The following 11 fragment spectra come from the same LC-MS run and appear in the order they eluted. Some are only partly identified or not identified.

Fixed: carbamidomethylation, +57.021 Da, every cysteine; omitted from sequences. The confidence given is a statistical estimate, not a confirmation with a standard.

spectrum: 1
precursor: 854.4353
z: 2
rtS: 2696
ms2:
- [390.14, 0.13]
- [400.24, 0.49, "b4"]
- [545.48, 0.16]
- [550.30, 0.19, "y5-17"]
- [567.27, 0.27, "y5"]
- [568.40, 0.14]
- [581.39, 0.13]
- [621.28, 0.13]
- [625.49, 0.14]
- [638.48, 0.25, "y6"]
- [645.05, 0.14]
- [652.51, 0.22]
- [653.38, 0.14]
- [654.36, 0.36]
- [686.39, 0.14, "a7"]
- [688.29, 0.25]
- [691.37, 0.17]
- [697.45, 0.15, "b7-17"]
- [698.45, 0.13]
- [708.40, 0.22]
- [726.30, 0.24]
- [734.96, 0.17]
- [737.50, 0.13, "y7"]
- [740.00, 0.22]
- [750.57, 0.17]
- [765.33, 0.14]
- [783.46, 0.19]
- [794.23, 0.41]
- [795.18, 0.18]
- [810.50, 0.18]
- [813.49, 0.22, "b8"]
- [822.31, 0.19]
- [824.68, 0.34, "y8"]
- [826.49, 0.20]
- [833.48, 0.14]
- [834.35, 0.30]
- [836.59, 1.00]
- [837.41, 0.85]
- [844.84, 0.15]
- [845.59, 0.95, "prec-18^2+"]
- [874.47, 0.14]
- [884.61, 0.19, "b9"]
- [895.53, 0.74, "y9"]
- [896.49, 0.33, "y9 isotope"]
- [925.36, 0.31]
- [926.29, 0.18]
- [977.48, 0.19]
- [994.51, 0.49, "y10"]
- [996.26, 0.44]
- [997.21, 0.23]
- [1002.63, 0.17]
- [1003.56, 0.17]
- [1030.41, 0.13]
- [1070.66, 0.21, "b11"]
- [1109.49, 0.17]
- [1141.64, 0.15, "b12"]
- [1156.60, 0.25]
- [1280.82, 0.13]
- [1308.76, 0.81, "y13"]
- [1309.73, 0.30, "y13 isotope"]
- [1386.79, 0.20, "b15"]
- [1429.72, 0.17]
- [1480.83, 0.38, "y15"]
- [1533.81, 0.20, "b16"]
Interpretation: ARGDSQVVASVAGGMFR
Match probability: 99%
Calculated mass: 1706.8522 Da
Mass error: +2.2 ppm
Cleavages seen: 10 of 16
Order not fixed by the main ion series: A1-R2, G3-D4, S5-V7, G13-M15

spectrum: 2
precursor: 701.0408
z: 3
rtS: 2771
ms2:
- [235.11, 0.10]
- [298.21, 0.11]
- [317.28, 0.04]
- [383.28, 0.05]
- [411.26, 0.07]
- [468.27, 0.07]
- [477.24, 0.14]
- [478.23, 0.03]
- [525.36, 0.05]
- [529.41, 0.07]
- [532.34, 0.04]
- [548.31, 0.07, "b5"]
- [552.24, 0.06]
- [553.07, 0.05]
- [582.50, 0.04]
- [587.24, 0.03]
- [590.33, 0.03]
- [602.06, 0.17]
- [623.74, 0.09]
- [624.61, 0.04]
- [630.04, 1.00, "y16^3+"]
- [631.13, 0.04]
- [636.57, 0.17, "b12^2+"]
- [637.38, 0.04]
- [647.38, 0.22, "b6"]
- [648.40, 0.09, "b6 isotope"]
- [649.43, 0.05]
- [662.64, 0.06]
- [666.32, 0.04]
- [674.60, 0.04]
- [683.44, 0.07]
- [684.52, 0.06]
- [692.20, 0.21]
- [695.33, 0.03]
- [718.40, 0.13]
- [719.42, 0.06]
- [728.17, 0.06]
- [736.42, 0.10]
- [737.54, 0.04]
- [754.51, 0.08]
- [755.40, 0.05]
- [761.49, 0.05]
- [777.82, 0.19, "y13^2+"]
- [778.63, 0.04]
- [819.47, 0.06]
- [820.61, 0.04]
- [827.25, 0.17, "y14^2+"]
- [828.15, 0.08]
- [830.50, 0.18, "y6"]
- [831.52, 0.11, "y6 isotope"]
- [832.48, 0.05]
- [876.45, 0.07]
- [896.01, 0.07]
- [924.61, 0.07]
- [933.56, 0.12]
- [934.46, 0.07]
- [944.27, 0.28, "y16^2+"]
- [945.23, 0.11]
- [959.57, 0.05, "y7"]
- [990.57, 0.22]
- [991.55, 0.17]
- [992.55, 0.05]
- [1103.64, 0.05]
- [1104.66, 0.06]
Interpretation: DVPHVVSAHSLEPFRPWK
Match probability: 90%
Calculated mass: 2100.0905 Da
Mass error: +4.8 ppm
Cleavages seen: 6 of 17
Order not fixed by the main ion series: D1-V2, P3-H4, S7-L11, P13-K18

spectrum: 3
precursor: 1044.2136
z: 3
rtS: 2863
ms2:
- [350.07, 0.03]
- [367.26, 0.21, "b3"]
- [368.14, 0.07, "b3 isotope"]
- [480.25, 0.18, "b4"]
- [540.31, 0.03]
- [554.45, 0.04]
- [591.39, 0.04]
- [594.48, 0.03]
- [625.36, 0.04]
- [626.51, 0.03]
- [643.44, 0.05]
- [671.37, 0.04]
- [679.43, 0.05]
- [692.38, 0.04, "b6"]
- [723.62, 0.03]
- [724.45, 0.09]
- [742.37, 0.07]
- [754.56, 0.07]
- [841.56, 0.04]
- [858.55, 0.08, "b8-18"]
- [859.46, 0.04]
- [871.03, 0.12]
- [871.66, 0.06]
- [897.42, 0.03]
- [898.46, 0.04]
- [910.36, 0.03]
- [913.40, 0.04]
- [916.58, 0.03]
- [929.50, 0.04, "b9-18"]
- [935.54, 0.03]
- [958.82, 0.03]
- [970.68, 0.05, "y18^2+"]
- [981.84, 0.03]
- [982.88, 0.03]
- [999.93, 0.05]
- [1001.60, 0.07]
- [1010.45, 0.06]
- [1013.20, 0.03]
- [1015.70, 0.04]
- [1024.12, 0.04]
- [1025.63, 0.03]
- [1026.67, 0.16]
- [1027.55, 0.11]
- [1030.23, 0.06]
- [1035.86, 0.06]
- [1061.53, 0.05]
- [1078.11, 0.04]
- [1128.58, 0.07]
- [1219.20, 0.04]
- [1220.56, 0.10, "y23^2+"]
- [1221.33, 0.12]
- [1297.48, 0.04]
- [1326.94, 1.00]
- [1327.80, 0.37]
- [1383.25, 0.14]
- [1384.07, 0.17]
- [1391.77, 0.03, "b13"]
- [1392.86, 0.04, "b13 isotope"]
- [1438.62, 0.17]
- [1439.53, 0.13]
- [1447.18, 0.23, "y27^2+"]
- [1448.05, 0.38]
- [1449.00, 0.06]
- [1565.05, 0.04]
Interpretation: THQLPDALAIMAEHRPPSTPVAVVSHAER
Match probability: 90%
Calculated mass: 3129.6142 Da
Mass error: +1.5 ppm
Cleavages seen: 6 of 28
Order not fixed by the main ion series: T1-H2, P5-D6, A7-M11, A12-E13, H14-R29

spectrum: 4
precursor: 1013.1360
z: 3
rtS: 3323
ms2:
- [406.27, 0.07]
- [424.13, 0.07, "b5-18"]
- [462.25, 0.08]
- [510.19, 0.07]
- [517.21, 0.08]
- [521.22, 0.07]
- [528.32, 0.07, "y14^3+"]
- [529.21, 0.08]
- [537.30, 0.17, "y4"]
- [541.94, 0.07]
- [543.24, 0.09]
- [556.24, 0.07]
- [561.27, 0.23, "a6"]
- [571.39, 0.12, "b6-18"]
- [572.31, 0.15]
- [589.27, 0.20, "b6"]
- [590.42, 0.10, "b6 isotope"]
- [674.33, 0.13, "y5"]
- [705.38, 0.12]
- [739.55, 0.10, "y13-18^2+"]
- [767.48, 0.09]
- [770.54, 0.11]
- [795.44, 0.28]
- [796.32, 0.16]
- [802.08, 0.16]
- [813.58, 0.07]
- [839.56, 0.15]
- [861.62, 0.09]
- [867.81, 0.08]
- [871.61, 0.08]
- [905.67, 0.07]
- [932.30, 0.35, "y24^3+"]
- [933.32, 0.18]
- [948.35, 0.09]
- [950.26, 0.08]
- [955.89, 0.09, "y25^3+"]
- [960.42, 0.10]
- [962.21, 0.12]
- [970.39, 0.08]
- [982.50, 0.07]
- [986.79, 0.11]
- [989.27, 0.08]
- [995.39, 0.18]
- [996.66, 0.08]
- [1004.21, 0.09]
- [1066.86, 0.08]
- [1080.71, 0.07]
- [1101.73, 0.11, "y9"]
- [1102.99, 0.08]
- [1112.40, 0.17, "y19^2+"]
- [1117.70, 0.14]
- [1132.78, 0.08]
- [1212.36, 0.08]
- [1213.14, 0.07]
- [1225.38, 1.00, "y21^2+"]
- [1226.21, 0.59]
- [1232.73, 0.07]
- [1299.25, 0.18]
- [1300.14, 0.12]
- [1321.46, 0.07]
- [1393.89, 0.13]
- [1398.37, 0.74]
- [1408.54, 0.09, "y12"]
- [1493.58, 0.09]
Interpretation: TAAPTFPEGMEHWSSSYGQTVVHYAQR
Match probability: 90%
Calculated mass: 3036.3825 Da
Mass error: +1.2 ppm
Cleavages seen: 9 of 26
Order not fixed by the main ion series: T1-A2, P4-F6, P7-E8, G9-W13, S16-G18, Q19-V22, Y24-R27

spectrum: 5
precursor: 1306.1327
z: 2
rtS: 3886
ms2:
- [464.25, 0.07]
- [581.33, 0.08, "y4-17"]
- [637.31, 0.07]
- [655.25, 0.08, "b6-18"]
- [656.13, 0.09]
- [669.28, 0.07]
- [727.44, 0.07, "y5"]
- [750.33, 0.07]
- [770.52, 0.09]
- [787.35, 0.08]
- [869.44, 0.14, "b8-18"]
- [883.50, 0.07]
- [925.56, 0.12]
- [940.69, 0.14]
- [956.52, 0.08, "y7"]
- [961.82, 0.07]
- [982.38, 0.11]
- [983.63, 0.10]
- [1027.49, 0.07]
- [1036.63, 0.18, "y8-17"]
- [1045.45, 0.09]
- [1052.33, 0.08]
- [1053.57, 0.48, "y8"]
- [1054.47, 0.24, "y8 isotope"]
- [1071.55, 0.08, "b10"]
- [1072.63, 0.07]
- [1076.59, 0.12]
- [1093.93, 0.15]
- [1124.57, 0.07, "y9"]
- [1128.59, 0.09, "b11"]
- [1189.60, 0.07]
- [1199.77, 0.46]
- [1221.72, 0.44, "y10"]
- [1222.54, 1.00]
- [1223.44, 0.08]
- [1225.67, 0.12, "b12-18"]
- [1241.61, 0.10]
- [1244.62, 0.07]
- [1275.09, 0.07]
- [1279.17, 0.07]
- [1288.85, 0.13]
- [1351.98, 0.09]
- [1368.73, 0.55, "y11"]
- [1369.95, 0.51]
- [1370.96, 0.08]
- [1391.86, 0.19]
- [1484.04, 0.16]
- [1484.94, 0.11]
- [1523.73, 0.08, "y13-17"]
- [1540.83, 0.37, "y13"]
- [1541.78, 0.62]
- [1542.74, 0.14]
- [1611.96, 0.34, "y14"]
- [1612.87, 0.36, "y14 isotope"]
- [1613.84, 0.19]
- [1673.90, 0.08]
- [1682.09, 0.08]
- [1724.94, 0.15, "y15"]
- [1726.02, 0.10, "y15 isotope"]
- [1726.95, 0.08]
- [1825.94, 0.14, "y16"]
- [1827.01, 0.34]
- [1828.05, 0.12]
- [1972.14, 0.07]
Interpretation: VDMPETLTLAGDFPAPTQEQWHK
Match probability: 99%
Calculated mass: 2610.2424 Da
Mass error: +3.2 ppm
Cleavages seen: 11 of 22
Order not fixed by the main ion series: V1-L7, T17-Q18, E19-K23

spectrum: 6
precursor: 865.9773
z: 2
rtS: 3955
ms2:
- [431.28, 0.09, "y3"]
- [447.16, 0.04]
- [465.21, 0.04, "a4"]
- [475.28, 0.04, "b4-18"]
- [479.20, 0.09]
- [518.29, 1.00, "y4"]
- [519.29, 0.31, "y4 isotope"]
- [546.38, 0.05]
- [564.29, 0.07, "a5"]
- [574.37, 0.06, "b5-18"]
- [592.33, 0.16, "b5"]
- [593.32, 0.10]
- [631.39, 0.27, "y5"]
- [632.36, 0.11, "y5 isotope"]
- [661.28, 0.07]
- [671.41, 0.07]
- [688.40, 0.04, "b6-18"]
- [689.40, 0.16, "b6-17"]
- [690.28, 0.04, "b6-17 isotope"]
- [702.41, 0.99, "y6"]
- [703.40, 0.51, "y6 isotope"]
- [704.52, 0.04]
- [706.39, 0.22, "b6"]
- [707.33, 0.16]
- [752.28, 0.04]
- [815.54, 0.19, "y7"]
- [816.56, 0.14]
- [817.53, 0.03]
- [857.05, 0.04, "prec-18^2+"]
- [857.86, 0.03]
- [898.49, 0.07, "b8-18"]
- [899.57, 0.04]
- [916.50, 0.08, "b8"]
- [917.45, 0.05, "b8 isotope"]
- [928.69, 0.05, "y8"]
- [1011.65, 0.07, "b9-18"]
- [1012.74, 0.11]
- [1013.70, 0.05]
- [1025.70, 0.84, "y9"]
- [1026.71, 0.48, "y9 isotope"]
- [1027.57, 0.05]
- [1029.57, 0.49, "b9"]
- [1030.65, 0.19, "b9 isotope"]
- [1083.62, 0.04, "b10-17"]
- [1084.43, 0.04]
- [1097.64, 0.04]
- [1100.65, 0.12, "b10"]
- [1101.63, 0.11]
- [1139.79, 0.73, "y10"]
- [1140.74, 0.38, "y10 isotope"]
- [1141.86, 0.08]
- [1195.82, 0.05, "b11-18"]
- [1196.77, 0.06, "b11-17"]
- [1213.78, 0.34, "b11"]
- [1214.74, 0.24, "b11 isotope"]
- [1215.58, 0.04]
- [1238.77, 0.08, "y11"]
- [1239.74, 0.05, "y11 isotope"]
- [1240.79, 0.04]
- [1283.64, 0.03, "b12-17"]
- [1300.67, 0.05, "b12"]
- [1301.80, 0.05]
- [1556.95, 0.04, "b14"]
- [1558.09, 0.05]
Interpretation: LDTYVNPLIAISQQR
Match probability: 99%
Calculated mass: 1729.9363 Da
Mass error: +2.2 ppm
Cleavages seen: 10 of 14
Order not fixed by the main ion series: L1-Y4

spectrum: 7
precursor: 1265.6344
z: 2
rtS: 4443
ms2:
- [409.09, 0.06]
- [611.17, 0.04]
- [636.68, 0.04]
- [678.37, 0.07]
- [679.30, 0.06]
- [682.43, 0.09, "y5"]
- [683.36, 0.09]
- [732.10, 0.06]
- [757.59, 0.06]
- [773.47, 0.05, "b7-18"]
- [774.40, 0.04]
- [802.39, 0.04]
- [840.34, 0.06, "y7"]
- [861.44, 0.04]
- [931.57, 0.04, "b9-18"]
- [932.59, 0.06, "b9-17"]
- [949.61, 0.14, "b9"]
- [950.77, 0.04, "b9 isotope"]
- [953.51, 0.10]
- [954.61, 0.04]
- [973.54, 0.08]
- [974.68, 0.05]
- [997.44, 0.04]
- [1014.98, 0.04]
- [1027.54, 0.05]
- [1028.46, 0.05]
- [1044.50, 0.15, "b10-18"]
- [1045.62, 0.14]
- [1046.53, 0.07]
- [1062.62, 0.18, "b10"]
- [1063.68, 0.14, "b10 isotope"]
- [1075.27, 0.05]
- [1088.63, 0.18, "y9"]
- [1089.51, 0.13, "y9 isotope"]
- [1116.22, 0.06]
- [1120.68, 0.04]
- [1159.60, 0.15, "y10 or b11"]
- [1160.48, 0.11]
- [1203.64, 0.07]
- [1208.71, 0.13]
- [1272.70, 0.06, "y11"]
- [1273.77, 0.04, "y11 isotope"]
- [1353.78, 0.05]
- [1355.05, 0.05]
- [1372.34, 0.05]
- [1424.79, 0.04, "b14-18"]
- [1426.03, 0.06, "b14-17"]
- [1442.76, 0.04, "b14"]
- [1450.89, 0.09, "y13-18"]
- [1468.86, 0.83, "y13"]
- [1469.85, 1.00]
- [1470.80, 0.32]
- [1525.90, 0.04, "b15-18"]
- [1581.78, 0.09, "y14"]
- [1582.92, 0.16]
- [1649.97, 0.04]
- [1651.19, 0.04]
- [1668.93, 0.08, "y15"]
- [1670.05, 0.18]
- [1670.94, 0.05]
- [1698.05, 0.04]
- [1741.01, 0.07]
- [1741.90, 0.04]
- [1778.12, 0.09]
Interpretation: LIASENYASLPVLATM(+15.99)GTWFSDK
Match probability: 90%
Calculated mass: 2529.2461 Da
Mass error: +3.2 ppm
Cleavages seen: 7 of 22
Order not fixed by the main ion series: L1-A8, P11-V12, L13-A14, T15-M16, G17-T18, W19-K23

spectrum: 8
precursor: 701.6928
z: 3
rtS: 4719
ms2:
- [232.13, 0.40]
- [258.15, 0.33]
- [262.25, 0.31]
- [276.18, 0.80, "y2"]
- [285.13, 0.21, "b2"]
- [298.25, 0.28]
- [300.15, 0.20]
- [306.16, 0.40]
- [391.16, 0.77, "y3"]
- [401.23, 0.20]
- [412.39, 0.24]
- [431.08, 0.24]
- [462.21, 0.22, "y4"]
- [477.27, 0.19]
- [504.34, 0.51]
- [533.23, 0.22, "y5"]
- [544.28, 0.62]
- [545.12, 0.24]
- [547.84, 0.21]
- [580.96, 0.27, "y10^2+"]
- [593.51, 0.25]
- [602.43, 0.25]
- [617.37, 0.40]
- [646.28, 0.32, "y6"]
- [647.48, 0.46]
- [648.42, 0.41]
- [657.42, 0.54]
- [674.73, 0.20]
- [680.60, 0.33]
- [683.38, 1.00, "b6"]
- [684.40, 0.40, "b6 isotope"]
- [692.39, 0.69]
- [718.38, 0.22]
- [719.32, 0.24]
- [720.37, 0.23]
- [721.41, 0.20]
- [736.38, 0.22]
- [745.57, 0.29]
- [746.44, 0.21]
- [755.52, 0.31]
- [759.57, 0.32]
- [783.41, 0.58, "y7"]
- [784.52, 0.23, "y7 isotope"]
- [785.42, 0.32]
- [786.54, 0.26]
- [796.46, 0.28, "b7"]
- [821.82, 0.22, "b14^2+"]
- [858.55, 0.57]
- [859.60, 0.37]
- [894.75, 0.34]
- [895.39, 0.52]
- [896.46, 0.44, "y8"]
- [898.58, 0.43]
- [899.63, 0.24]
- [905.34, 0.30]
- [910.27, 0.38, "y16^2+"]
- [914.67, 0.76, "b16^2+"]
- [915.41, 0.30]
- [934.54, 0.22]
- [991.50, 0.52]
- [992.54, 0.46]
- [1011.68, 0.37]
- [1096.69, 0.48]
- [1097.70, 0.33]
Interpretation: M(+15.99)HDGLLLFTYLHLAADEK
Match probability: 99%
Calculated mass: 2102.0507 Da
Mass error: +2.8 ppm
Cleavages seen: 11 of 17
Order not fixed by the main ion series: M1-H2, D3-L6, T9-Y10, E17-K18

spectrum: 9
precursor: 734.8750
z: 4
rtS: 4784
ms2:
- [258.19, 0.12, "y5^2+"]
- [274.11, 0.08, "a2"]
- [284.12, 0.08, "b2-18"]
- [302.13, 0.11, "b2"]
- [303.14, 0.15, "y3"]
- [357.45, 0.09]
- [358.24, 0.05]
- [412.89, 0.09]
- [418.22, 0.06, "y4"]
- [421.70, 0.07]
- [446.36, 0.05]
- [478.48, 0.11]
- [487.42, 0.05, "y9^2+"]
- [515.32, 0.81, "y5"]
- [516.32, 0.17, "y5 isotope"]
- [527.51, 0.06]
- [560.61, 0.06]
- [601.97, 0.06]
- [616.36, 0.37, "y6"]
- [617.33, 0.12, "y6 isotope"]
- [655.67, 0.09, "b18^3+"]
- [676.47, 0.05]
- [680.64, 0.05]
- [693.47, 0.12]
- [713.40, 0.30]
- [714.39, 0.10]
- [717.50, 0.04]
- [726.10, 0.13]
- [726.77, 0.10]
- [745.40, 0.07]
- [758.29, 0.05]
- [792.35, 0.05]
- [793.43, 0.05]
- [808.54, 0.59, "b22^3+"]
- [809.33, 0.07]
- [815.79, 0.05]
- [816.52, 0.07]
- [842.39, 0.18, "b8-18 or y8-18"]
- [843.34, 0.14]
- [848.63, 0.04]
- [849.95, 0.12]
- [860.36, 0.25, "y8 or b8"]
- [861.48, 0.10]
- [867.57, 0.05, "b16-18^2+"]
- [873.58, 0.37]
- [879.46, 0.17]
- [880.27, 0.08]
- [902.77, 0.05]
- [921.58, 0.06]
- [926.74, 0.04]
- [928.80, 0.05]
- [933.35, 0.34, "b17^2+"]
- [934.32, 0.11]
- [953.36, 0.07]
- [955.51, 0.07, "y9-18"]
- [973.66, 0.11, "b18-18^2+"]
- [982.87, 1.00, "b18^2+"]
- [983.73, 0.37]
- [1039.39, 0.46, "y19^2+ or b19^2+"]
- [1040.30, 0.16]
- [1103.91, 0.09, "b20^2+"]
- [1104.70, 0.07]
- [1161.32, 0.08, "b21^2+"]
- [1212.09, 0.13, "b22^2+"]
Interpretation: DWATADSIRDVLTHLGLVIEDTPDGAR
Match probability: 90%
Calculated mass: 2935.4676 Da
Mass error: +1.1 ppm
Cleavages seen: 8 of 26
Order not fixed by the main ion series: D1-W2, A3-L17, I19-E20, G25-R27

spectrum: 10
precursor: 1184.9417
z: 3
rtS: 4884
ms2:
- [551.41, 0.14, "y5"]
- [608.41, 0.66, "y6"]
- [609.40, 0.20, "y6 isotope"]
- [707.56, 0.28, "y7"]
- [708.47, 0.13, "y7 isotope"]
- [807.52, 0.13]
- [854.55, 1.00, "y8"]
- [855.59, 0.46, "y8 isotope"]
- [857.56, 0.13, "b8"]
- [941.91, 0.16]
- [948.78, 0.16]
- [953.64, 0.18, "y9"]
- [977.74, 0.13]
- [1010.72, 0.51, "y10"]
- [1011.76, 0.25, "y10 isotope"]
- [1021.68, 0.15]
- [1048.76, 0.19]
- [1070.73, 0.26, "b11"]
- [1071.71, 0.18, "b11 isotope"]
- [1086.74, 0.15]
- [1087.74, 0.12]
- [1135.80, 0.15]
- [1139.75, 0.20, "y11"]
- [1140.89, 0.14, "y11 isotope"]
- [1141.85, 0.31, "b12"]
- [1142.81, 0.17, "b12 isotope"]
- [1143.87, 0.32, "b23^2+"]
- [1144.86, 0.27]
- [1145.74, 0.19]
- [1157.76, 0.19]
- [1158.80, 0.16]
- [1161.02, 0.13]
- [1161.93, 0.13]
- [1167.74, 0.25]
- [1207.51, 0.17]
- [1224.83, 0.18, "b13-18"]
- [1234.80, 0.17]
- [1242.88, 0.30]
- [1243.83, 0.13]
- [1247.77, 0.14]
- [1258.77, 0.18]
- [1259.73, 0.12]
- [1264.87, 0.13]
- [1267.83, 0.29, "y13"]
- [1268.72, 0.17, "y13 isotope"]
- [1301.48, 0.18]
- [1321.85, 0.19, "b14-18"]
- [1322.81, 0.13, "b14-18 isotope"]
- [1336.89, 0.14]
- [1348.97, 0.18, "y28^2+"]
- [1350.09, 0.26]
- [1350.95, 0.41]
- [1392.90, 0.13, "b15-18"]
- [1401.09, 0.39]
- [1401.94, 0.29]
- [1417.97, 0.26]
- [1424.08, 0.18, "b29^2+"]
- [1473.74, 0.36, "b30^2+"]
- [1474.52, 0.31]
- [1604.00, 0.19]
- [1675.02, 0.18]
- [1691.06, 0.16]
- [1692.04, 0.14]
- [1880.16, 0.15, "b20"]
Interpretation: LPVVMFVAGGVATPADAALVMQM(+15.99)GAEGVFVGSGIFK
Match probability: 45%
Could also be: LPVVMFVAGGVATPADAALVM(+15.99)QMGAEGVFVGSGIFK [40%]; something else [15%]

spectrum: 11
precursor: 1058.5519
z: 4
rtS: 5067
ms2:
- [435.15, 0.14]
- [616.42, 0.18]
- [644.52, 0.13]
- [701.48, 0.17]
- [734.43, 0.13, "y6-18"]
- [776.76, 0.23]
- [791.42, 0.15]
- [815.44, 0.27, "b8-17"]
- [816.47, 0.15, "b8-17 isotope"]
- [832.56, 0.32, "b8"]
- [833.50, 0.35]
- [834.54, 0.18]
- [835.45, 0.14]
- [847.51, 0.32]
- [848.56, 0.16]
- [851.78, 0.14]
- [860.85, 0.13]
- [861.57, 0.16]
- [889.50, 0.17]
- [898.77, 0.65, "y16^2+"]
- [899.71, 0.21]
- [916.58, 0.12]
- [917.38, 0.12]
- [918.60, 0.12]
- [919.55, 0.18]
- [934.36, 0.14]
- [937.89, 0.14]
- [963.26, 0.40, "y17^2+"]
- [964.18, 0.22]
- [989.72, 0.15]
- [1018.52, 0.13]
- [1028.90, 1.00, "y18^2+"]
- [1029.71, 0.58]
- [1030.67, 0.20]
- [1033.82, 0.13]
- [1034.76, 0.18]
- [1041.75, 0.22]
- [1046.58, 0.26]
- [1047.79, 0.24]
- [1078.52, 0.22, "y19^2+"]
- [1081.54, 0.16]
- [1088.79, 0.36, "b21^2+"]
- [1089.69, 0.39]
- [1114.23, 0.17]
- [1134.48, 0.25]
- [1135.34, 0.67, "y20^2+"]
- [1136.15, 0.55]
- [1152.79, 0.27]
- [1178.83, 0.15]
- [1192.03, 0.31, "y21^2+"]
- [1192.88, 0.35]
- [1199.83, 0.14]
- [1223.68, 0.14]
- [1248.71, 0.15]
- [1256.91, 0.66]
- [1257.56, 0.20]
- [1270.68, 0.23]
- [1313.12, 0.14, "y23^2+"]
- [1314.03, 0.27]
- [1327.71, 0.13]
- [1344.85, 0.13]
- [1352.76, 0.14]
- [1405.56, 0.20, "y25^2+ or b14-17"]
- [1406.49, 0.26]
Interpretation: VFGNDVTVTFAAEAGQLELNVMEPALAQSLFESIHLLTR
Match probability: 90%
Calculated mass: 4230.1671 Da
Mass error: +2.7 ppm
Cleavages seen: 8 of 38
Order not fixed by the main ion series: V1-V8, T9-Q16, L17-E18, P24-R39

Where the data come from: The sample was prepared from Cutibacterium granulosum DSM 20700. The digest was prepared with trypsin. Run on Orbitrap Fusion Lumos, fragmented with CID. MS2 resolution: low (0.5 m/z tolerance).